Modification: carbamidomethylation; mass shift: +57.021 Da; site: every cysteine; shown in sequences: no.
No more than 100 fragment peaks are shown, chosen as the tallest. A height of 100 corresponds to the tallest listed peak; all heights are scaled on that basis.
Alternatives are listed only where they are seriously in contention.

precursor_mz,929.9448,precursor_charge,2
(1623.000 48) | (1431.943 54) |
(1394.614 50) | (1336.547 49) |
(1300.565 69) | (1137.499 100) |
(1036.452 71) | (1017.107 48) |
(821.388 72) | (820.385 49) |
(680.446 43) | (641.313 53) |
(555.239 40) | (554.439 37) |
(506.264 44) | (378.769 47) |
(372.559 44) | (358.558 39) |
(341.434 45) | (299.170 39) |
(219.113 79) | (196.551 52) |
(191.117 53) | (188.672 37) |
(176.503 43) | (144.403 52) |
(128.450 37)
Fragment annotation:
1036.45	y10
1137.50	y11
1300.57	y12
219.11	b2
191.12	a2
Peptide matches:
* AFINLYTGNSQEDSATK (fairly confident)
Modified residues: none
Theoretical neutral mass: 1857.8745 Da
Precursor error: +0.3 ppm
Share of listed intensity explained: 27%
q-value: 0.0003
From protein: Endoplasmic reticulum oxidoreductase 1 beta (ERO1B, A0A671VA84)
Taxon: Sparus aurata
Order not shown by the fragments: A1-F2, I3-L5, G8-K17

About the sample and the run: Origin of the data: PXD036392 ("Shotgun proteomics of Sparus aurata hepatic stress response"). Sampled organism(s): Sparus aurata. Proteins were proteolysed with trypsin. The instrument used was Q Exactive.